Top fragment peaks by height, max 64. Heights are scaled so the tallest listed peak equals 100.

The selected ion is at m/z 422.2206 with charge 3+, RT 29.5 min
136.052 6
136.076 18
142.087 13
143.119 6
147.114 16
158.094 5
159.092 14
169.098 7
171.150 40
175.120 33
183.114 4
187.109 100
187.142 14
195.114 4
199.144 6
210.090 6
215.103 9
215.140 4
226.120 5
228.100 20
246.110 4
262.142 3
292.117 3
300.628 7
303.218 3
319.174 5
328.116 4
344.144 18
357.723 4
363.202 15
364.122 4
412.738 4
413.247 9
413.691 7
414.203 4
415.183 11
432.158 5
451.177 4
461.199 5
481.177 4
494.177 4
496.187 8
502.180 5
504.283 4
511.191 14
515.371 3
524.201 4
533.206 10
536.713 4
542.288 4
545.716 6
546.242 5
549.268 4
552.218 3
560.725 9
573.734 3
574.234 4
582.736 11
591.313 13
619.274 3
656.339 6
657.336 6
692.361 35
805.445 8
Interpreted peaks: y1 at 147.114; a2 at 187.109; b2 at 215.103; internal GST-H2O at 228.100; internal GST at 246.110; y2 at 262.142; y4 at 504.283; y5 at 591.313; y6 at 692.361; y7 at 805.445
Possible identities:
* DVGSTITSNKDK - 0.99
Mods: none; Formula: C51H89N15O22; Calculated mass: 1263.6307 Da; Mass error: +7.4 ppm; Bond coverage: 7 of 11; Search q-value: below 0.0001; From protein: Heat shock protein hsp20.1 (Hsp20.1, Q5R1P6); Location: 55-66; Protein's organism: Bombyx mori

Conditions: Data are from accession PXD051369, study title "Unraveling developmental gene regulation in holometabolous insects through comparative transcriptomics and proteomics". The specimen is from Bombyx mori. Experimental condition: material: whole animal; time: egg, freshly laid (white); stage: egg. The peptides result from digestion with trypsin. Spectra were acquired by HCD fragmentation; the instrument was Orbitrap Exploris 480.